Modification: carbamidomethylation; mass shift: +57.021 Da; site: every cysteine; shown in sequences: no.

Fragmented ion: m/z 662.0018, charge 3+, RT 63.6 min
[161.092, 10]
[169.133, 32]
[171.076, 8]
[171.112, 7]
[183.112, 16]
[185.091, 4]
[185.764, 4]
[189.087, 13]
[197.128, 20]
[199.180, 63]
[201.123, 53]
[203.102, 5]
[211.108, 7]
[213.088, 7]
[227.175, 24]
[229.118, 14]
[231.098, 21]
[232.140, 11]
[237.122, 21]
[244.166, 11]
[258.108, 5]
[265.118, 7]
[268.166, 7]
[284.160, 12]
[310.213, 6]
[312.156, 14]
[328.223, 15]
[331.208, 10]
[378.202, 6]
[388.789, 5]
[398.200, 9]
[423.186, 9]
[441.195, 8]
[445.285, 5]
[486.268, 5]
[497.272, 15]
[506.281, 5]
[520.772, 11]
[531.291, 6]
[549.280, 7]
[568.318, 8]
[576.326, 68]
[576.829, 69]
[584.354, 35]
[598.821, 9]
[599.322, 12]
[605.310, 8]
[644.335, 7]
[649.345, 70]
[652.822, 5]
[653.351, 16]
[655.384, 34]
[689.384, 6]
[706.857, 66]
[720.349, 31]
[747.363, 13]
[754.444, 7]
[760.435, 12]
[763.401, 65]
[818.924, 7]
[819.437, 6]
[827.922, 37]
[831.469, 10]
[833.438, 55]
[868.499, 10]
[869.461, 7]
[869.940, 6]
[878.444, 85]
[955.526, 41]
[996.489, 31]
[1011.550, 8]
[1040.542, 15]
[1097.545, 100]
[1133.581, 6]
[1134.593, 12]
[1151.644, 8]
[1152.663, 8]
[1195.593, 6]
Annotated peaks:
| m/z | ion |
|---|---|
| 201.123 | a(2)+ |
| 211.108 | b(2)-H2O+ |
| 229.118 | b(2)+ |
| 232.140 | y(2)+ |
| 284.160 | int PVS |
| 312.156 | b(3)-H2O+ |
| 331.208 | y(3)+ |
| 441.195 | b(4)-H2O+ |
| 486.268 | int LDTR |
| 520.772 | y(10)++ |
| 531.291 | y(5)+ |
| 598.821 | y(11)++ |
| 599.322 | y(11)++ M+1 |
| 649.345 | y(12)++ |
| 706.857 | y(13)++ |
| 747.363 | y(7)+ |
| 763.401 | y(14)++ |
| 818.924 | y(15)-H2O++ |
| 827.922 | y(15)++ |
| 869.940 | y(16)-NH3++ |
| 878.444 | y(16)++ |
| 1040.542 | y(10)+ |
Rank 1: EVTELDTRPPVSEAEVGR (confidence 99%)
Modifications: none
Chemical formula: C83H138N24O32
Monoisotopic mass: 1982.9909 Da
Precursor mass error: -3.7 ppm
Intensity explained: 36%
Backbone bonds with an ion: 11 of 17
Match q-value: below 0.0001
Probable second peptide in the scan: AVPVSNVAPAAIGR/2 at m/z 661.38, with b(2)+ 171.112, b(3)+ 268.166, y(6)+ 584.354, y(7)+ 655.384, y(9)+ 868.499, y(10)+ 955.526, y(12)+ 1151.644

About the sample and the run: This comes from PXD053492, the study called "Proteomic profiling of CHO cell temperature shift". The sample was taken from Cricetulus griseus. Sample details: strain: CHO-K1 (monoclonal antibody producing); material: cells; medium: SFM-II; treatment: 37 °C (no shift). Digestion protease: trypsin. The mass spectrometer used was Orbitrap Eclipse, with HCD as the fragmentation method.